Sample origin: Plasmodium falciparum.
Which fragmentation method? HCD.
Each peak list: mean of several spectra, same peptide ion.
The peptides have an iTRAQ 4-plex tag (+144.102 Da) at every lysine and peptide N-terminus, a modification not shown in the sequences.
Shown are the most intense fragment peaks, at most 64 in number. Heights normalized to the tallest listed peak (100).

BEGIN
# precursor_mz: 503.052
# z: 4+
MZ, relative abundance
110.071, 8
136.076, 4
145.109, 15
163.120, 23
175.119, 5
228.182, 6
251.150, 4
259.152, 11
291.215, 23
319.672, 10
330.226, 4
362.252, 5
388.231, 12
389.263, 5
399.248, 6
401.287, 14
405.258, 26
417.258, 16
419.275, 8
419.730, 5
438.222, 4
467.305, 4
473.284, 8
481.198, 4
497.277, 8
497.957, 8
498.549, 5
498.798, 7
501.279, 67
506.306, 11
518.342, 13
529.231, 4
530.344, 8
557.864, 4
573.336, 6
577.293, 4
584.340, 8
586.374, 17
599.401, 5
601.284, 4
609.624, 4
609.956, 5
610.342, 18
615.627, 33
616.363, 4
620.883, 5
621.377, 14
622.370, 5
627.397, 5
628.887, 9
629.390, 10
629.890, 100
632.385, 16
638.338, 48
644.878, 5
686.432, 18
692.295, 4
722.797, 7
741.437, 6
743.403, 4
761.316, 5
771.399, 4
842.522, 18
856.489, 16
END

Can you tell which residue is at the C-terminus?
It is lysine (K).

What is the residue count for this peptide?
Residues: 14.

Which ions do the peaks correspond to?
mz,ion
291.22,y1
405.26,y2
518.34,y3
632.39,y4
842.52,y6
557.86,y7++
586.37,y8++
629.89,y9++
686.43,y10++
259.15,b1
501.28,b3
638.34,b4
319.67,b4++
419.73,b6++
584.34,b8++
497.96,b11+++
388.23,y2-NH3
620.88,y9-H2O++
621.38,y9-NH3++
473.28,a3
610.34,a4
498.55,parent-H2O++++
498.80,parent-NH3++++
251.15,internal HI
330.23,internal GK
399.25,internal SGK-H2O
417.26,internal SGK
530.34,internal ISGK
110.07,immonium H
145.11,tag ion

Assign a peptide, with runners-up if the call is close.
NLEHISGKPININK - 0.99

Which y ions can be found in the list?
y1, y2, y3, y4, y6, y7, y8, y9 and y10.

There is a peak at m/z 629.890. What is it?
The ion at m/z 629.890 is y9++, corresponding to the last 9 residues (SGKPININK), charge 2+.